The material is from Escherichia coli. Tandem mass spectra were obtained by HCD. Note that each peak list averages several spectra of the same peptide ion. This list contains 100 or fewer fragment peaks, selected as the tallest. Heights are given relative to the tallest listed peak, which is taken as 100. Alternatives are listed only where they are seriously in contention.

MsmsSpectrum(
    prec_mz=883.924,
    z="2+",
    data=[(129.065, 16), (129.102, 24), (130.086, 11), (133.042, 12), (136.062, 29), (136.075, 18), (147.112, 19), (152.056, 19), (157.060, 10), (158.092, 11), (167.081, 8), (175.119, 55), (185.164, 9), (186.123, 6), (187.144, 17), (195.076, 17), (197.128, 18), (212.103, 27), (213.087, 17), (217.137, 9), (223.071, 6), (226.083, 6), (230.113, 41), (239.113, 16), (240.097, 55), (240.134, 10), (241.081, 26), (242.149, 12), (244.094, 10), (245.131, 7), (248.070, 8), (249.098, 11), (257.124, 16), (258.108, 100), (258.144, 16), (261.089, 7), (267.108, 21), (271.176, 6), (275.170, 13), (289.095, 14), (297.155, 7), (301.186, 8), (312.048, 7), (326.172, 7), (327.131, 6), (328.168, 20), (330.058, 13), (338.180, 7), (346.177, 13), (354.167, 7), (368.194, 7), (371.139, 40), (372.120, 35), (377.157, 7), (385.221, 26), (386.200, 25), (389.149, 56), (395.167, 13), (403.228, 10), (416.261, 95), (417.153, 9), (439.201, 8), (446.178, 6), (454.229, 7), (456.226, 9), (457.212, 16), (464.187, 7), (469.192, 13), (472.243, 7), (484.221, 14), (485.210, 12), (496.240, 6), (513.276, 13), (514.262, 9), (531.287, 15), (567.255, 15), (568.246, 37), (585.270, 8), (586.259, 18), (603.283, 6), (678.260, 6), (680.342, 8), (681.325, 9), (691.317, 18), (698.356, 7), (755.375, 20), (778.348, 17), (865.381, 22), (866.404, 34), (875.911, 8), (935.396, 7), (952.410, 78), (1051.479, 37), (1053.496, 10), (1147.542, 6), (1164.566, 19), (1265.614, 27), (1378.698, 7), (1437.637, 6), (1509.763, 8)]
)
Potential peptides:
- QEMLTLVSSSC[Carbamidomethyl]QQQK | secure
Calculated mass: 1765.8339 Da
Bonds covered: 13 of 14
Order taken from the database: Q1-E2
Ion assignments: 258.108 is b2, 952.410 is y8, 389.149 is b3, 240.097 is b2-H2O, 230.113 is a2, 371.139 is b3-H2O, 1051.479 is y9, 372.120 is b3-NH3, 1265.614 is y11, 241.081 is b2-NH3, 385.221 is y3-H2O, 386.200 is y3-NH3, 129.102 is y1-H2O, 865.381 is y7, 328.168 is int(MLT-H2O), 755.375 is y13 2+, 1164.566 is y10, 147.112 is y1, 586.259 is b5-NH3, 691.317 is y5, 778.348 is y6, 257.124 is int(QQ), 258.144 is y2-NH3, 531.287 is y4, 289.095 is int(C[Carbamidomethyl]Q), 484.221 is b4-H2O, 513.276 is y4-H2O, 275.170 is y2, 346.177 is int(MLT), 485.210 is b4-NH3, 133.042 is imm. C(cam), 130.086 is y1-NH3, 403.228 is y3, 217.137 is int(ML-CO), 514.262 is y4-NH3, 417.153 is int(C[Carbamidomethyl]QQ), 248.070 is int(SC[Carbamidomethyl]), 585.270 is b5-H2O, 1378.698 is y12, 261.089 is int(EM), 698.356 is b6-H2O, 245.131 is int(ML), 935.396 is y8-NH3, 603.283 is b5, 1147.542 is y10-NH3